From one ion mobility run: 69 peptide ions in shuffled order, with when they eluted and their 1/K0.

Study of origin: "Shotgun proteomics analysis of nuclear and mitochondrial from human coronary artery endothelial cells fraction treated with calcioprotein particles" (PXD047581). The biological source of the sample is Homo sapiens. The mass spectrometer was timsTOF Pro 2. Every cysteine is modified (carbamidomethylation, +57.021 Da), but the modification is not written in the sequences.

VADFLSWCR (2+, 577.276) RT 35.1 min; 1/K0 = 0.870
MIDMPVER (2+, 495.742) RT 20.6 min; 1/K0 = 0.833
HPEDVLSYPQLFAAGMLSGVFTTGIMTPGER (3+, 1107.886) RT 53.4 min; 1/K0 = 1.119
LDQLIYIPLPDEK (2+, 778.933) RT 45.8 min; 1/K0 = 1.016
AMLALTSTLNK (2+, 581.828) RT 28.5 min; 1/K0 = 0.880
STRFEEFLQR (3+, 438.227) RT 22.1 min; 1/K0 = 0.733
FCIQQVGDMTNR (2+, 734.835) RT 30.1 min; 1/K0 = 0.967
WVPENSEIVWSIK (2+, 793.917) RT 40.6 min; 1/K0 = 1.073
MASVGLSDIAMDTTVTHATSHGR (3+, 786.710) RT 29.1 min; 1/K0 = 0.976
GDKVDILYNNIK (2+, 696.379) RT 22.0 min; 1/K0 = 0.985
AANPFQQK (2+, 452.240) RT 10.2 min; 1/K0 = 0.782
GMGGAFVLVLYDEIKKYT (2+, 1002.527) RT 52.4 min; 1/K0 = 1.263
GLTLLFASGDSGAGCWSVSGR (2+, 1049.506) RT 45.2 min; 1/K0 = 1.186
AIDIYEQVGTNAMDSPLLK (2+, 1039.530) RT 43.7 min; 1/K0 = 1.196
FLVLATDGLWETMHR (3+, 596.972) RT 44.8 min; 1/K0 = 0.845
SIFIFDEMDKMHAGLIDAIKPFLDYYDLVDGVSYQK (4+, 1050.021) RT 54.0 min; 1/K0 = 1.119
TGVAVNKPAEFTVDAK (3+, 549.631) RT 19.3 min; 1/K0 = 0.818
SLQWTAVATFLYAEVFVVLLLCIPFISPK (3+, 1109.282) RT 54.9 min; 1/K0 = 1.331
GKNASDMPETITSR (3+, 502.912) RT 11.2 min; 1/K0 = 0.786
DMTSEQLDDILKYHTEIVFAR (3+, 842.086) RT 45.3 min; 1/K0 = 1.016
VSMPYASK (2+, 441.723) RT 12.9 min; 1/K0 = 0.763
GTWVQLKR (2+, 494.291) RT 13.1 min; 1/K0 = 0.840
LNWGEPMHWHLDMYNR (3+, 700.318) RT 38.0 min; 1/K0 = 0.890
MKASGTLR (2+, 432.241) RT 6.9 min; 1/K0 = 0.775
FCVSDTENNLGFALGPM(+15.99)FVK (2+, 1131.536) RT 45.8 min; 1/K0 = 1.214
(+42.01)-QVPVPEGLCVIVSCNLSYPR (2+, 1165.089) RT 47.3 min; 1/K0 = 1.253
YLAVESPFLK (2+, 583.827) RT 35.8 min; 1/K0 = 0.913
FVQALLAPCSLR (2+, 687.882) RT 35.9 min; 1/K0 = 0.974
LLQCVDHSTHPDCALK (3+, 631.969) RT 13.7 min; 1/K0 = 0.883
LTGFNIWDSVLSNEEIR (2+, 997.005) RT 50.3 min; 1/K0 = 1.165
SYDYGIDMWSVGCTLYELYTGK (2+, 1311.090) RT 53.3 min; 1/K0 = 1.331
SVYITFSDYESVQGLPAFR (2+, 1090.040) RT 47.1 min; 1/K0 = 1.229
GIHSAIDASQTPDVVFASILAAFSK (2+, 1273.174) RT 53.2 min; 1/K0 = 1.319
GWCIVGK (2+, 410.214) RT 19.2 min; 1/K0 = 0.731
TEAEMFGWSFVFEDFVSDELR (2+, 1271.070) RT 54.4 min; 1/K0 = 1.312
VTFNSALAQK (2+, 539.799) RT 17.1 min; 1/K0 = 0.858
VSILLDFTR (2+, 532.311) RT 40.6 min; 1/K0 = 0.856
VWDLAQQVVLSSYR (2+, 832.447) RT 43.2 min; 1/K0 = 1.077
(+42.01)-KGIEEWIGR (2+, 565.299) RT 25.5 min; 1/K0 = 0.864
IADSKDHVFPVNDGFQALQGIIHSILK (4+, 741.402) RT 52.0 min; 1/K0 = 1.001
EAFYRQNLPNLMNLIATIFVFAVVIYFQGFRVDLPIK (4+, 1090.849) RT 54.9 min; 1/K0 = 1.193
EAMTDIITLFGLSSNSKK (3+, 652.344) RT 47.8 min; 1/K0 = 0.925
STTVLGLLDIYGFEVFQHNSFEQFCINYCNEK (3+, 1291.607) RT 53.2 min; 1/K0 = 1.168
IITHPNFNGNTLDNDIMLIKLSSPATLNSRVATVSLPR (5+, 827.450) RT 46.2 min; 1/K0 = 1.056
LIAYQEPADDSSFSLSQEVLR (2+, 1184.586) RT 42.0 min; 1/K0 = 1.261
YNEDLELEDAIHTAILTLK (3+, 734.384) RT 50.7 min; 1/K0 = 0.961
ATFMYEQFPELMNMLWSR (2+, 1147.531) RT 53.2 min; 1/K0 = 1.243
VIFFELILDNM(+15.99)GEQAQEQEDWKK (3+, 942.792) RT 48.6 min; 1/K0 = 1.126
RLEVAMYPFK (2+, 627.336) RT 28.7 min; 1/K0 = 0.917
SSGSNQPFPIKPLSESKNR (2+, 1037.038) RT 47.6 min; 1/K0 = 1.202
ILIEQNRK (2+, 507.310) RT 8.4 min; 1/K0 = 0.863
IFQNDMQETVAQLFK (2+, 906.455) RT 46.9 min; 1/K0 = 1.128
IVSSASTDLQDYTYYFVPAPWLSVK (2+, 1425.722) RT 52.1 min; 1/K0 = 1.379
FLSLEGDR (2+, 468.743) RT 21.5 min; 1/K0 = 0.843
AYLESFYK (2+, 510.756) RT 24.6 min; 1/K0 = 0.847
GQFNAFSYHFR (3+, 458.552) RT 26.2 min; 1/K0 = 0.760
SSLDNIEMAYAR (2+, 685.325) RT 27.4 min; 1/K0 = 0.962
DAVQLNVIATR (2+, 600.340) RT 28.0 min; 1/K0 = 0.896
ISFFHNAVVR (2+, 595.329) RT 23.8 min; 1/K0 = 0.893
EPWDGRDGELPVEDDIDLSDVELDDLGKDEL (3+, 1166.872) RT 50.5 min; 1/K0 = 1.096
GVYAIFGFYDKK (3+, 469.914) RT 26.3 min; 1/K0 = 0.753
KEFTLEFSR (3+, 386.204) RT 21.5 min; 1/K0 = 0.709
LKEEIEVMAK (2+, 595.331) RT 15.5 min; 1/K0 = 0.913
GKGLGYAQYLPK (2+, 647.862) RT 21.3 min; 1/K0 = 0.970
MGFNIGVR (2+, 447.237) RT 25.7 min; 1/K0 = 0.763
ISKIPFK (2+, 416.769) RT 12.3 min; 1/K0 = 0.768
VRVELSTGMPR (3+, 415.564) RT 17.7 min; 1/K0 = 0.739
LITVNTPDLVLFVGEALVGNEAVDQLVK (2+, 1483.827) RT 54.5 min; 1/K0 = 1.475
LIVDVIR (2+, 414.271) RT 28.9 min; 1/K0 = 0.767